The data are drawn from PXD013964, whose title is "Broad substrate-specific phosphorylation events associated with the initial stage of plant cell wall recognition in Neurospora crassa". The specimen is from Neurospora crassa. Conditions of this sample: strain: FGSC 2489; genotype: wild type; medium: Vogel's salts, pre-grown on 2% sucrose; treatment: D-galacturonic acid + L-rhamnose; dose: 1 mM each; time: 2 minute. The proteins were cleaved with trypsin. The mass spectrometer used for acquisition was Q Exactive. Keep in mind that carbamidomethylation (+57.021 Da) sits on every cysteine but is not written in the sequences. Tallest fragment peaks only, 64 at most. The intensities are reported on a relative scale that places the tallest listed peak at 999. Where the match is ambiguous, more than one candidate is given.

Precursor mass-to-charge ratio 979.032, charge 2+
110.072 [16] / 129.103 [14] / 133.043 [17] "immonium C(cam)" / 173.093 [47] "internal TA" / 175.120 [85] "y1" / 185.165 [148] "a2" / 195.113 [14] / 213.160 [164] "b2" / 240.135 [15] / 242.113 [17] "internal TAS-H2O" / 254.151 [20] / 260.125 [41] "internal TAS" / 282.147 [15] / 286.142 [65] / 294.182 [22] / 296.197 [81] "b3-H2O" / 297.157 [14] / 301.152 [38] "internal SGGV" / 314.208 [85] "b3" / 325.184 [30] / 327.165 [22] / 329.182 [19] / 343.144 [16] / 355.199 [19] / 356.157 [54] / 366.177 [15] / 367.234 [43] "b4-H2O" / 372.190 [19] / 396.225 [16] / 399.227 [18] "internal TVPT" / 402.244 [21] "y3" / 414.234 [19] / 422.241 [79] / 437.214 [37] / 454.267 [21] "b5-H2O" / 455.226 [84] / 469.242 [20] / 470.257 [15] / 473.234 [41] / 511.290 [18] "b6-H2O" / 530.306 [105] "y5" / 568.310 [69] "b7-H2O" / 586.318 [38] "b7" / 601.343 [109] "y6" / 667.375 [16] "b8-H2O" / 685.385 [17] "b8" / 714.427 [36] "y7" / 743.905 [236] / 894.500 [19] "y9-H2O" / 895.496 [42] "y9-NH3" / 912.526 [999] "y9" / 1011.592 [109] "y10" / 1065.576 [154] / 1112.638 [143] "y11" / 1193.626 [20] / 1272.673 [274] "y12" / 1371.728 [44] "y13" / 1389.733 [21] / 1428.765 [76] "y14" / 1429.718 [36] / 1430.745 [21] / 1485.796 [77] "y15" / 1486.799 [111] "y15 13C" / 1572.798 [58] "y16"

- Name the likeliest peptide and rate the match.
  * LVTASGGVCTVPTLAGAQVR, 0.99